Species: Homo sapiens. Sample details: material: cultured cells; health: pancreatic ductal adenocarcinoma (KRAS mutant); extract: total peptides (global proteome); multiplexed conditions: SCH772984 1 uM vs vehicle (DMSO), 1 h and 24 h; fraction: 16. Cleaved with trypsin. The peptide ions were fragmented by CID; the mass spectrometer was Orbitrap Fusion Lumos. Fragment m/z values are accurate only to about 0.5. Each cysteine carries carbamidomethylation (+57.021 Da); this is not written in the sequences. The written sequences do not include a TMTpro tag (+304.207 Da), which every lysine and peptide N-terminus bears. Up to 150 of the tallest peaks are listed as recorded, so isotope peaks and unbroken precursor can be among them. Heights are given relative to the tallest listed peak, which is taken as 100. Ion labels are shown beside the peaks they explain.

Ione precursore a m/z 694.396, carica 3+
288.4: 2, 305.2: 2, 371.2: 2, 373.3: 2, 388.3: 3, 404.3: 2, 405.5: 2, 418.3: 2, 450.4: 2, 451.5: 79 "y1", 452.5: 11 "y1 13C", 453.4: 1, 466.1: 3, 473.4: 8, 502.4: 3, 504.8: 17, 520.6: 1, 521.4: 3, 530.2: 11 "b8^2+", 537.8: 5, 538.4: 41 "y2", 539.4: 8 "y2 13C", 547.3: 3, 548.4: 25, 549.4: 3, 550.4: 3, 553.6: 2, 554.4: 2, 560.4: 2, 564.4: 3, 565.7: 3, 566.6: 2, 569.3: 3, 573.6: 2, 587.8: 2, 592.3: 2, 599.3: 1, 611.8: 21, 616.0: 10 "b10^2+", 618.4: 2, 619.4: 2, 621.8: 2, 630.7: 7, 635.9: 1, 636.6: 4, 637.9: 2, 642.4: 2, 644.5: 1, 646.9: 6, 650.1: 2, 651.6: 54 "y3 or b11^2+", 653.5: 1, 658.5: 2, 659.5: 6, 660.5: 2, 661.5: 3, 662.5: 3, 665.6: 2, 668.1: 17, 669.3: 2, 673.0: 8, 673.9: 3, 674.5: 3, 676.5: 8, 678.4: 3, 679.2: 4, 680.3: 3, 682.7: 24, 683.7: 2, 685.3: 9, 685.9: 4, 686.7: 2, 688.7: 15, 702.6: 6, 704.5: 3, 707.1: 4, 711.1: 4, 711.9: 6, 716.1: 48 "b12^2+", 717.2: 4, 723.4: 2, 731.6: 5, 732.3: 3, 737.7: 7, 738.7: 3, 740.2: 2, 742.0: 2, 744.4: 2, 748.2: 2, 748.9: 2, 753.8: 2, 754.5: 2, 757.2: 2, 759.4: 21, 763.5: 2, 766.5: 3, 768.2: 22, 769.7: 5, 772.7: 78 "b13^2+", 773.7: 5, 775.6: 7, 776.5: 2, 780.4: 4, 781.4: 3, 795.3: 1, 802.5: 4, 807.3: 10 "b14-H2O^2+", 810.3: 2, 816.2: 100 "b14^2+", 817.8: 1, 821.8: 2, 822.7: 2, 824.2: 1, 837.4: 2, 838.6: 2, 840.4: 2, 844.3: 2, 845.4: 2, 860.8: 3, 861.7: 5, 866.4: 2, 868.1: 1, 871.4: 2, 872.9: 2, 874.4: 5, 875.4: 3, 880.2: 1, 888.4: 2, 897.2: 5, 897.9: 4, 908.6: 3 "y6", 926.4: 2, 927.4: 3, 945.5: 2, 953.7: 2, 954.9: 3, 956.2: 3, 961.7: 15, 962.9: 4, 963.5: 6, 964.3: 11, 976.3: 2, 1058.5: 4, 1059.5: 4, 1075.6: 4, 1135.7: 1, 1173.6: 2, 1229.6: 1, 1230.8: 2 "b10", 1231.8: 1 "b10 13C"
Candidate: LAAEGQAIDGAELSK (confident, 99%)
Modified residues: only the fixed ones
Elemental formula: C78[13C]14H155N19[15N]4O30
Bond coverage: 6 of 14
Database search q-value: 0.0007
From protein: WD repeat-containing protein 37 (WDR37, Q9Y2I8)
Protein positions: 90-104
Taxon: Homo sapiens
Precursor neutral mass: 2080.166 Da
Stretches of unproven order: L1-I8, A11-E12